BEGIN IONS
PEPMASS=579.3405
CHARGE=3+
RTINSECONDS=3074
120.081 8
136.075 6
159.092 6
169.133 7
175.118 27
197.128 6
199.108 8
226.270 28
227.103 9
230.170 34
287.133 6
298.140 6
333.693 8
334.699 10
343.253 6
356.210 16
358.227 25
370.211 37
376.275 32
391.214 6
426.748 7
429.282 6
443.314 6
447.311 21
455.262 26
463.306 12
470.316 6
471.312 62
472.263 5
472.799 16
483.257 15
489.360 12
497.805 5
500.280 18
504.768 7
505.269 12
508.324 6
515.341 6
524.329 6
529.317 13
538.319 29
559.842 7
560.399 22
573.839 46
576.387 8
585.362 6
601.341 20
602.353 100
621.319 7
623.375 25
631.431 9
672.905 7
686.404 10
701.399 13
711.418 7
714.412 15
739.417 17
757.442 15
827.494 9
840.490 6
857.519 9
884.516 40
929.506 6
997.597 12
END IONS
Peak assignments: [(169.133, "int. PV-CO"), (175.118, "y1"), (197.128, "int. PV"), (199.108, "int. TP"), (230.170, "whole tag"), (287.133, "y2-NH3"), (358.227, "b1"), (370.211, "b4++"), (426.748, "b5++"), (443.314, "a2"), (455.262, "b6++"), (471.312, "b2"), (483.257, "y4-NH3"), (500.280, "y4"), (602.353, "b3"), (711.418, "a4"), (714.412, "y6"), (739.417, "b4"), (827.494, "y7"), (884.516, "y8"), (997.597, "y9")]
Potential peptides:
#1 [+229.1629]-QLMHLGLLTPVER (0.99)
Mods: a TMT 6/10/11-plex tag on the N-terminus; Intensity explained: 48%; Cleavages seen: 9 of 12; Organism: Homo sapiens; Order not fixed by the main ion series: L8-T9, P10-E12

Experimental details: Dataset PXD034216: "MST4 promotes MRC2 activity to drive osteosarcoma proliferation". The sample under study is from Homo sapiens. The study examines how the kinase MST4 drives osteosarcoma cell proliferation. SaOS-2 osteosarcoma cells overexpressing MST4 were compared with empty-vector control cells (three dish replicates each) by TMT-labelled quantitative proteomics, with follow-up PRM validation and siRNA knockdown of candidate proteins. The sample: strain: SaOS-2; material: osteosarcoma cells; tmt mix: MST4 overexpression and empty vector control, three replicates each. The enzyme used for digestion was trypsin. Data were collected with HCD fragmentation on Orbitrap Fusion.